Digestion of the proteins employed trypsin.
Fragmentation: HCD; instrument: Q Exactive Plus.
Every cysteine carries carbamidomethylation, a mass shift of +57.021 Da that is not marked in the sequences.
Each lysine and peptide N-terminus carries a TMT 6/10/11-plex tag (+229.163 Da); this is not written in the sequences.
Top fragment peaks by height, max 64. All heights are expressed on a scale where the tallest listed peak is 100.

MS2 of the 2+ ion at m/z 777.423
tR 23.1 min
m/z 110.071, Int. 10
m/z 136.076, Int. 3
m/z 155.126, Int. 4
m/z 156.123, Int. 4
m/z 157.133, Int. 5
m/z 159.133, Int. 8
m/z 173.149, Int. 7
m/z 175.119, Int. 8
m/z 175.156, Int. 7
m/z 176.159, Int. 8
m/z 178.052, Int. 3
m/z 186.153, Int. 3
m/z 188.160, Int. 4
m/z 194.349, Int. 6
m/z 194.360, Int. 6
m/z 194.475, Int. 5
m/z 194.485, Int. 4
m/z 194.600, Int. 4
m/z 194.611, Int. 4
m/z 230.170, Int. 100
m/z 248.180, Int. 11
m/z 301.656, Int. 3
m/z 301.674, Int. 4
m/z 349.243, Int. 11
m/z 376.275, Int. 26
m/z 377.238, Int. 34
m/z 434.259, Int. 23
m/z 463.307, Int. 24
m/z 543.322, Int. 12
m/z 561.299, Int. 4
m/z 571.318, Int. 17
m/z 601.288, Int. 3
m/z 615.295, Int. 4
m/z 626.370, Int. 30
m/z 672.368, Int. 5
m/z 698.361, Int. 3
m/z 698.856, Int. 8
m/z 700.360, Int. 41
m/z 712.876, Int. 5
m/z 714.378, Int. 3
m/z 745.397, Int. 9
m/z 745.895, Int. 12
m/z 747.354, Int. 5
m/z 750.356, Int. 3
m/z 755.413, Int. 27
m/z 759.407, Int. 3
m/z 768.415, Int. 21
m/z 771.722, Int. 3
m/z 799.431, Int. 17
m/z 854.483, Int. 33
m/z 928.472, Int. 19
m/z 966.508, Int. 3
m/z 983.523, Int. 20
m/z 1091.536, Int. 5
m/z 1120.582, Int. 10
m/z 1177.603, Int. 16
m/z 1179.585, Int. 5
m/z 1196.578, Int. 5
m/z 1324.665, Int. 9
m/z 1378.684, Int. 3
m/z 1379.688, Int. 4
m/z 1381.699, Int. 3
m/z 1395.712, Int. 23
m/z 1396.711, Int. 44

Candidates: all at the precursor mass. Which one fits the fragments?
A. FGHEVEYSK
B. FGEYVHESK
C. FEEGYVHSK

A, FGHEVEYSK.

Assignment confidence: high
Peak assignments: 110.071 -> immonium H | 136.076 -> immonium Y | 230.170 -> intact tag | 349.243 -> a1 | 376.275 -> y1 | 377.238 -> b1 | 434.259 -> b2 | 463.307 -> y2 | 543.322 -> a3 | 571.318 -> b3 | 626.370 -> y3 | 672.368 -> a4 | 700.360 -> b4 | 755.413 -> y4 | 768.415 -> precursor-18^2 | 799.431 -> b5 | 854.483 -> y5 | 928.472 -> b6 | 983.523 -> y6 | 1091.536 -> b7 | 1120.582 -> y7 | 1177.603 -> y8